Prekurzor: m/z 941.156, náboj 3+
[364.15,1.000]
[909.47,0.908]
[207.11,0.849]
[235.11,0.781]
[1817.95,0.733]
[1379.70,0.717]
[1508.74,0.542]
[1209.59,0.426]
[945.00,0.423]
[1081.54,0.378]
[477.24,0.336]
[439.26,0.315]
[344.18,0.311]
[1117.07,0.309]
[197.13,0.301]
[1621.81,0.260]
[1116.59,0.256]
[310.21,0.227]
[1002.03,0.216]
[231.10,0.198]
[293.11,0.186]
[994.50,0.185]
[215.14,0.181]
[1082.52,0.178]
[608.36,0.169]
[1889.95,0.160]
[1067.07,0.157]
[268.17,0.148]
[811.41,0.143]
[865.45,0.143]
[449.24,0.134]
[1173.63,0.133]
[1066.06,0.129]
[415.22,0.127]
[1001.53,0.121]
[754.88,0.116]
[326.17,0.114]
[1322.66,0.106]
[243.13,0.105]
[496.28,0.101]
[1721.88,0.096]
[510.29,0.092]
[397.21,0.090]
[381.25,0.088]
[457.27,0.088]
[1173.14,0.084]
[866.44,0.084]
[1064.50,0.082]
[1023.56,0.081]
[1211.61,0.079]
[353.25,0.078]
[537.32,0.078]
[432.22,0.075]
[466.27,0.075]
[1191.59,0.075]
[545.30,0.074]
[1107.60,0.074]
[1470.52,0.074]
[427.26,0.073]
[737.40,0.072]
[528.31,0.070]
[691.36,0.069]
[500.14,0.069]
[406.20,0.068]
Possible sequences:
#1 AYEILTELAPVIEGLQSEQEAAYRK [confident]
Formula: C126H201N31O42
Matched intensity: 87%
Backbone bonds with an ion: 20 of 24
From protein: Chromosome 1, complete genome (FGRAMPH1_01T04685, A0A1C3YIQ4)
Residues: 297-321
Measured neutral mass: 2820.446 Da
Peak identities: 466.27 is y3+ | 537.32 is y4+ | 608.36 is y5+ | 737.40 is y6+ | 865.45 is y7+ | 994.50 is y8+ | 1081.54 is y9+ | 1209.59 is y10+ | 1322.66 is y11+ | 1379.70 is y12+ | 1508.74 is y13+ | 754.88 is y13++ | 1621.81 is y14+ | 811.41 is y14++ | 1817.95 is y16+ | 909.47 is y16++ | 945.00 is y17++ | 1001.53 is y18++ | 1066.06 is y19++ | 1116.59 is y20++ | 1173.14 is y21++ | 235.11 is b2+ | 364.15 is b3+ | 477.24 is b4+ | 691.36 is b6+ | 1064.50 is y9-NH3+ | 1191.59 is y10-H2O+ | 207.11 is a2+ | 449.24 is a4+ | 197.13 is internal-PV | 215.14 is internal-LT | 231.10 is internal-TE | 243.13 is internal-EI | 268.17 is internal-APV | 293.11 is internal-YE | 310.21 is internal-PVI | 326.17 is internal-LTE-H2O | 344.18 is internal-LTE | 381.25 is internal-LAPV | 406.20 is internal-YEI | 415.22 is internal-TELA | 439.26 is internal-PVIE | 457.27 is internal-EILT | 496.28 is internal-PVIEG | 1002.03 is y18++ M+1 | 1173.63 is y21++ M+1

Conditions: Species of origin: Fusarium graminearum. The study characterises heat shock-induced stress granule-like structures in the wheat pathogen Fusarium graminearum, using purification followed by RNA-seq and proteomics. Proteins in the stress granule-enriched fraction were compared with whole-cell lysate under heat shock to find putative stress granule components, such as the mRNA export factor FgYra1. The enzyme used for digestion was trypsin. Measured on Q Exactive.